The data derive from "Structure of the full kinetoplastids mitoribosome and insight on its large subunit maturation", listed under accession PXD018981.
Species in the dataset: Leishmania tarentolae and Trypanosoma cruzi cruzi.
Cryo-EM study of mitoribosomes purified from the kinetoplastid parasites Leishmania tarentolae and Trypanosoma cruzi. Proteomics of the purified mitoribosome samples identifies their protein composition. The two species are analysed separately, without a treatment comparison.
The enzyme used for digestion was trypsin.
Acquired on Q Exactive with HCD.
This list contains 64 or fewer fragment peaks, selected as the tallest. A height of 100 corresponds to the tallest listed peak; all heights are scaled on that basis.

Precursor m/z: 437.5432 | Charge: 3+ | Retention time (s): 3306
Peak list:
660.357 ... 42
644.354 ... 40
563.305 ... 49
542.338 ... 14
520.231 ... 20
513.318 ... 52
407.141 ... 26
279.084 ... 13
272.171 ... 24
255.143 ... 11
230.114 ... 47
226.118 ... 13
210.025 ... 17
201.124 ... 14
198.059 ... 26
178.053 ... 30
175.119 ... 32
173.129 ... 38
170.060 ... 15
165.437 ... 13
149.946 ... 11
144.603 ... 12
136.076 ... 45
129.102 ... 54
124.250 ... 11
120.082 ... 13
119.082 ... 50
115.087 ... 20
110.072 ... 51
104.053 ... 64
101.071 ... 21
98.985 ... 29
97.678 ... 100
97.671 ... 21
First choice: M(ox)MQLMPPGHPR
P(correct): 60%
Runners-up: MM(ox)QLMPPGHPR 40%
Localization is not certain.
Measured neutral mass: 1309.608 Da
Marked peaks for the leading candidate: 101.071 imm Q, 104.053 imm M, 110.072 imm H, 175.119 y1, 255.143 y2-NH3, 272.171 y2, 279.084 b2, 407.141 b3, 520.231 b4, 563.305 y5, 660.357 y6